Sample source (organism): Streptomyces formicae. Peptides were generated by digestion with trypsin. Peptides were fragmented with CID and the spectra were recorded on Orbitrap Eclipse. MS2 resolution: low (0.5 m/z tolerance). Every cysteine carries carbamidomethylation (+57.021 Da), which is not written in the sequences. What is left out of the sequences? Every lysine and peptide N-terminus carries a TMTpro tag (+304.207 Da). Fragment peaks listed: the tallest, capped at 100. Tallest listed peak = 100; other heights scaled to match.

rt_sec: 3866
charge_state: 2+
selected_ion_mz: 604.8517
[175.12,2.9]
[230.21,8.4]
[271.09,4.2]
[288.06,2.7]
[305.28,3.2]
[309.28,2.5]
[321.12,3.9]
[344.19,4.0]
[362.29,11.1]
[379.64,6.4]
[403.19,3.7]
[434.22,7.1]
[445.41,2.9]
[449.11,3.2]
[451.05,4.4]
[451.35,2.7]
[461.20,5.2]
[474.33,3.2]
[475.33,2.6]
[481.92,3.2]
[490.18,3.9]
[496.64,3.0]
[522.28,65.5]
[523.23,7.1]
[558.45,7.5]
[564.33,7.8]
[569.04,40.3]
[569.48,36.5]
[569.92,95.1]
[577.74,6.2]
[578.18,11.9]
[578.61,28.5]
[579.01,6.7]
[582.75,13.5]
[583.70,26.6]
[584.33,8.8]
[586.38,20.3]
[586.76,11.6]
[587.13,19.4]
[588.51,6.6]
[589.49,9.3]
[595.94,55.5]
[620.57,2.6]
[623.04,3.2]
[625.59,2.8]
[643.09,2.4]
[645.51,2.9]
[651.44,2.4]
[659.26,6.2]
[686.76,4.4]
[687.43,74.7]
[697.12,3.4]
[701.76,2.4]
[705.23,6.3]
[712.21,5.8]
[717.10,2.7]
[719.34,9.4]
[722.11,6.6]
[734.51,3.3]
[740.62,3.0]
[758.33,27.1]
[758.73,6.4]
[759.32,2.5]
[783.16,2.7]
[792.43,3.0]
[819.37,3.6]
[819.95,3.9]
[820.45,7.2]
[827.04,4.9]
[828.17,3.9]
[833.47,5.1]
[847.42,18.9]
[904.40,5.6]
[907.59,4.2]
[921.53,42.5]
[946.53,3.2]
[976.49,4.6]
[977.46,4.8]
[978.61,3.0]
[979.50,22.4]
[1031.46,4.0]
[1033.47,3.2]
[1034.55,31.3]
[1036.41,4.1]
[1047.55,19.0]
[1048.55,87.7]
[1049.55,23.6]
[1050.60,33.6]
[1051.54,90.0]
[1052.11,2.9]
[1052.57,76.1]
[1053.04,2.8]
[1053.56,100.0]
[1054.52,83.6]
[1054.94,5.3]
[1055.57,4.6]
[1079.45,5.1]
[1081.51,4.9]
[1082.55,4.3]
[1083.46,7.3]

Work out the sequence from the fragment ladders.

The precursor ion (m/z 604.8517, charge 2+) has a neutral mass of 1207.689 Da.

y series (read from the C-terminus; start 19.018, water plus a proton):
y1 175.12: +156.10 = R
y3 451.35: +276.23 = a gap that fits E + F, or E + M(+15.99), or L/I + Y (order open)
y4 522.28: +70.93 = A
y? 847.42: +325.14 = a gap that this step does not resolve
Beyond the last y ion, up to the whole peptide (MH+): 361.28 = G with the terminal +304.21

b ions in order from the N-terminus, measured from a proton (1.007):
b1 362.29: +361.28 = G with the terminal +304.21
b3 558.45: +196.16 = a gap that fits P + V (order open)
b4 687.43: +128.98 = E
b5 758.33: +70.90 = A
b6 921.53: +163.20 = Y
b7 1034.55: +113.02 = L/I
Delta mass, final b ion to full peptide (MH+ minus water): 156.14 = R

That gives G(196.16 Da)EAYLR; these steps do not settle the rest. I and L are not distinguished.

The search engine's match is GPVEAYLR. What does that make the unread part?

PV accounts for the 196.16 gap (calc. 196.121).
Calculated mass 1207.689 Da; observed 1207.689 Da.

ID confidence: 0.99
Annotation: y1 (175.12) | b1 (362.29) | y3-NH3 (434.22) | y3 (451.35) | y4 (522.28) | y4 13C (523.23) | b3 (558.45) | parent-H2O²⁺ (595.94) | b4 (687.43) | b5 (758.33) | y7 (847.42) | b6 (921.53) | b7 (1034.55)